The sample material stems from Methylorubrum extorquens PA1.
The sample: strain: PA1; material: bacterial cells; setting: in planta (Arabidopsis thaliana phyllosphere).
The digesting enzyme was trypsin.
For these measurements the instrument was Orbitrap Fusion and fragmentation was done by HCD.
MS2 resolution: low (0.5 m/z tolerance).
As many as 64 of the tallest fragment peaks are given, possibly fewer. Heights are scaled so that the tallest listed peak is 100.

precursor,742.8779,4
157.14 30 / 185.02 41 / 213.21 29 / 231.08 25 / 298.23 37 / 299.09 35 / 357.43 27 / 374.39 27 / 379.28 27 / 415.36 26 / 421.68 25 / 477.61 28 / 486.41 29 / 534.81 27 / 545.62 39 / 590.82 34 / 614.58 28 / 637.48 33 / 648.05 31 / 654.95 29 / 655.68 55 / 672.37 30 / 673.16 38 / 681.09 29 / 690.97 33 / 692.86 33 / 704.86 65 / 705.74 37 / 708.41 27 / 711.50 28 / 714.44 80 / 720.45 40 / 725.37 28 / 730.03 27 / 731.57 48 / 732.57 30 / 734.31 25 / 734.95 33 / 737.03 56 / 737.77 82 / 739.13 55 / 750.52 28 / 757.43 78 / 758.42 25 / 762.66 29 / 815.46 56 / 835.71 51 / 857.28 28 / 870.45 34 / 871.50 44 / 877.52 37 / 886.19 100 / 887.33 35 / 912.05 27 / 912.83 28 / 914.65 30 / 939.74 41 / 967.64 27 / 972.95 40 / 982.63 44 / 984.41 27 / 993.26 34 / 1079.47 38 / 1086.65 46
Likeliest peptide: ARMPSVDINTITFDTGSFTVTPDQAKR, 90%
Formula: C128H206N36O43S
Order not fixed by the main ion series: A1-D7, T10-I11, F13-D14, T15-V20, P22-Q24, A25-R27
Peaks accounted for: {"y1-H2O": 157.14, "y3": 374.39, "b7++": 379.28, "y13++": 704.86, "y6": 714.44, "b7": 757.43, "b7 13C": 758.42, "y7": 815.46, "y15++": 835.71, "b8": 870.45, "y16++": 886.19, "y8 or y25+++": 914.65, "b9-NH3": 967.64, "b9": 984.41, "y18++": 993.26}